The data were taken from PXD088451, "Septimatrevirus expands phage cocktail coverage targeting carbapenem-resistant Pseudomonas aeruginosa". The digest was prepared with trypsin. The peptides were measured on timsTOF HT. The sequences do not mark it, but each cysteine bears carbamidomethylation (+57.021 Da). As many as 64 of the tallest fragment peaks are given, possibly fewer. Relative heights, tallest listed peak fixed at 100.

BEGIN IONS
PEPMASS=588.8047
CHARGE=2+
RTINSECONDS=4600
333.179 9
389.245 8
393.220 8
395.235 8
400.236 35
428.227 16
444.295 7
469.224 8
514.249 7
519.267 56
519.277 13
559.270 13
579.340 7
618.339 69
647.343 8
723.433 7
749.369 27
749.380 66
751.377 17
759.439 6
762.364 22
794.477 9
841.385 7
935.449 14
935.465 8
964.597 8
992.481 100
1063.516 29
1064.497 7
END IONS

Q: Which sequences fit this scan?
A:
- IAGWMVWSAR (confident)

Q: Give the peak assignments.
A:
| m/z | ion |
|---|---|
| 519.27 | y4+ |
| 618.34 | y5+ |
| 749.38 | y6+ |
| 935.45 | y7+ |
| 992.48 | y8+ |
| 1063.52 | y9+ |
| 428.23 | b4+ |
| 559.27 | b5+ |
| 400.24 | a4+ |

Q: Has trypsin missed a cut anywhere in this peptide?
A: No, none.